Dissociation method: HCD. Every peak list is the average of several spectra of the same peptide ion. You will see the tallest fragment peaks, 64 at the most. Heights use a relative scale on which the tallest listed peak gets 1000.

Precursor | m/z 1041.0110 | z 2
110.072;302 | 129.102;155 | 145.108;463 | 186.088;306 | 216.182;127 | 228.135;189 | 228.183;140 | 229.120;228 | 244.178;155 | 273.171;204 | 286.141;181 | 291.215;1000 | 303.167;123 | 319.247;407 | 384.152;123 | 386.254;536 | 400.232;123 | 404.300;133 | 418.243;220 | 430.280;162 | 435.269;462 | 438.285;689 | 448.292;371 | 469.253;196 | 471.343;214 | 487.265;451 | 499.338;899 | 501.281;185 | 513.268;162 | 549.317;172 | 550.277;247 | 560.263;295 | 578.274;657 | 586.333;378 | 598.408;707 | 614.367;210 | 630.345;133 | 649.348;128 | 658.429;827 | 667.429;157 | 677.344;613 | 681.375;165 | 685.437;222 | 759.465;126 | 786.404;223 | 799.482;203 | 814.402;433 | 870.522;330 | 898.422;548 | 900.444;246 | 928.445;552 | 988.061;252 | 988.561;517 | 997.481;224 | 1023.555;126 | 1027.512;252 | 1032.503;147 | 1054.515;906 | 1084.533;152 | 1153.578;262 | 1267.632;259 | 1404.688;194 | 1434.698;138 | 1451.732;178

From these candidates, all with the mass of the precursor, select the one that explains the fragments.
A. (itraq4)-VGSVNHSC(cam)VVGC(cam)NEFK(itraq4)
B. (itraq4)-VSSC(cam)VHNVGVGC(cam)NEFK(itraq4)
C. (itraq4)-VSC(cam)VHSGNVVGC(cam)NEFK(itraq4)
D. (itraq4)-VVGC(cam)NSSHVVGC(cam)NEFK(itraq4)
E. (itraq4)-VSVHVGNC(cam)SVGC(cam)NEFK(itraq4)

B, that is, (itraq4)-VSSC(cam)VHNVGVGC(cam)NEFK(itraq4).

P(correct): 99%
What each peak is:
- 110.072: imm(H)
- 145.108: whole tag
- 216.182: a_1
- 244.178: b_1
- 291.215: y_1
- 400.232: b_3-H2O
- 418.243: b_3
- 438.285: y_2
- 549.317: y_3-H2O
- 550.277: a_4
- 560.263: b_4-H2O
- 578.274: b_4
- 649.348: a_5
- 677.344: b_5
- 681.375: y_4
- 786.404: a_6
- 814.402: b_6
- 898.422: y_6
- 900.444: a_7
- 928.445: b_7
- 997.481: y_7
- 1027.512: b_8
- 1032.503: prec-NH3²⁺
- 1054.515: y_8
- 1084.533: b_9
- 1153.578: y_9
- 1267.632: y_10
- 1404.688: y_11